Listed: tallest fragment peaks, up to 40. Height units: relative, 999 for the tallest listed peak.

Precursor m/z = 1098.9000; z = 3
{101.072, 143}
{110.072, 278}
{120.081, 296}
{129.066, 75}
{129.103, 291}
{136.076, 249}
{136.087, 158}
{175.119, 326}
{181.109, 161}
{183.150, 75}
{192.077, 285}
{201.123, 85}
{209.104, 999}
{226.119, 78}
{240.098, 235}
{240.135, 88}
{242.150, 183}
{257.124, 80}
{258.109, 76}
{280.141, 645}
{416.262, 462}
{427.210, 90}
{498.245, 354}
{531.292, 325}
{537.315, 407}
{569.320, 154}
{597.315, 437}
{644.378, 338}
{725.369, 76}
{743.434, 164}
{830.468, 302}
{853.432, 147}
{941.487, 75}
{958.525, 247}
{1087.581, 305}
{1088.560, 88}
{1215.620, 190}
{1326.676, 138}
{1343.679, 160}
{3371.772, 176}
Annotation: 101.072 immonium Q, 110.072 immonium H, 120.081 immonium F, 175.119 y1, 181.109 a2, 209.104 b2, 240.098 internal EQ-H2O, 242.150 internal LQ, 257.124 internal QQ, 258.109 internal EQ, 280.141 b3, 416.262 y3, 427.210 b4, 498.245 b5, 531.292 y4, 569.320 a6, 597.315 b6, 644.378 y5, 725.369 b7, 743.434 y6, 830.468 y7, 853.432 b8, 941.487 y8-NH3, 958.525 y8, 1087.581 y9, 1215.620 y10, 1326.676 y11-NH3, 1343.679 y11
Leading candidate: AHAFAVQQKEQELQQTLQQEQSVLDQLR isolated at M+1 (75%); else AHAFAVQQKEQELQ(+0.98)QTLQQEQSVLDQLR (5%); else something else (20%)
A deamidated peptide is hard to tell from a heavier isotope of the unmodified one.
Neutral mass: 3293.678 Da (M+1 peak)

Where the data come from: The sample analysed here came from Homo sapiens. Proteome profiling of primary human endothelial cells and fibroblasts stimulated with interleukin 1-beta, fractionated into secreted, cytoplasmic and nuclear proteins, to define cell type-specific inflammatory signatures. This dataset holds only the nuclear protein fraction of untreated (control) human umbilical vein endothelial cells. Experimental condition: strain: primary human umbilical vein endothelial cells (HUVEC); material: cells; extract: nuclear protein fraction; treatment: untreated control; method: Q Exactive, data-dependent label-free. Enzyme used for proteolysis: trypsin. Tandem mass spectra were obtained by HCD.